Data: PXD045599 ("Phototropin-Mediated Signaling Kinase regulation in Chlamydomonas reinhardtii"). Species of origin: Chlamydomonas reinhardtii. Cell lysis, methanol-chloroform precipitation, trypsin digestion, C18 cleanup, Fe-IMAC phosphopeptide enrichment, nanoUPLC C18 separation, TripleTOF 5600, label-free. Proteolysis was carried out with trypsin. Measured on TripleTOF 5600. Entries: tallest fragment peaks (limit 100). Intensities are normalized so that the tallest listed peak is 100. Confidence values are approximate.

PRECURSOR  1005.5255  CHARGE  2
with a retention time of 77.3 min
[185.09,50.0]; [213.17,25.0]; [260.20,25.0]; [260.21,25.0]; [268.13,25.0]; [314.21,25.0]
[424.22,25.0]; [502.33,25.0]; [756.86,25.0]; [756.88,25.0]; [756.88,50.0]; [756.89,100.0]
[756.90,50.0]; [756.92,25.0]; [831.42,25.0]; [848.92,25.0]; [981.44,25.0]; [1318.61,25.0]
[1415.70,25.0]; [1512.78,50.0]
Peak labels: 260.20 y2 +LK, 502.33 y4 +LE, 1318.61 y12, 1415.70 y13 +P, 1512.78 y14 +P, 756.88 y14++, 848.92 y16++ +PS, 314.21 b3 +VLT
First choice: VLTPSPPGSIDDDDVLELK
Probability correct: 90%
Alternative assignments: -
Mods: none
Chemical formula: C88H144N20O33
Error: +7.9 ppm
Backbone bonds with an ion: 6 of 18
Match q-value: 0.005
Measured neutral mass: 2009.036 Da